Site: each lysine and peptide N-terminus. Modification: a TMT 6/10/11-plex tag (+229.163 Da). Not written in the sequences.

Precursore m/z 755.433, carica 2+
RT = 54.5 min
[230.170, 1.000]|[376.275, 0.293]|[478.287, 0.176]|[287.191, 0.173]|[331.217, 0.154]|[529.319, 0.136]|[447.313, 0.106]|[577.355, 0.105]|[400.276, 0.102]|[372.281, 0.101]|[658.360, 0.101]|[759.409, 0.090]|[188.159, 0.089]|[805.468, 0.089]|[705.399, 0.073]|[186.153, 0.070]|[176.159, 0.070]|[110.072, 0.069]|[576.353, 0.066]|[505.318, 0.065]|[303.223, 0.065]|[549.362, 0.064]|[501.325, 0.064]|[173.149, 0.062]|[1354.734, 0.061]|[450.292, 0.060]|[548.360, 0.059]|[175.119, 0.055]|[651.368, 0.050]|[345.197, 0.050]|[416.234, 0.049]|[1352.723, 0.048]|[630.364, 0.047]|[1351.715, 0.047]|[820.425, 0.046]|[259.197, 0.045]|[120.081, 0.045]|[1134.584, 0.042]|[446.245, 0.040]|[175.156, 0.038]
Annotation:
* 120.081 = immonium F
* 230.170 = cleaved tag
* 303.223 = a1
* 331.217 = b1
* 376.275 = y1
* 450.292 = a2
* 478.287 = b2
* 505.318 = y2
* 549.362 = a3
* 576.353 = y3
* 577.355 = b3
* 705.399 = y4
* 805.468 = b5
* 820.425 = y5
* 1134.584 = b8
Interpretation: TFVLDEAEK
Conf.: 99%
Molecular formula: C63[13C]8H114N12[15N]2O21
Theoretical neutral mass: 1508.8492 Da
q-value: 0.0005
Organism: Pisum sativum

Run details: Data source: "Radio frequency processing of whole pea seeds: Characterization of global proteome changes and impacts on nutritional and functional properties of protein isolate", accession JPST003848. Sample organism: Lathyrus oleraceus subsp. oleraceus. Conditions of this sample: material: seed protein isolate. The digest was prepared with trypsin. Fragmentation: HCD; instrument: Q Exactive.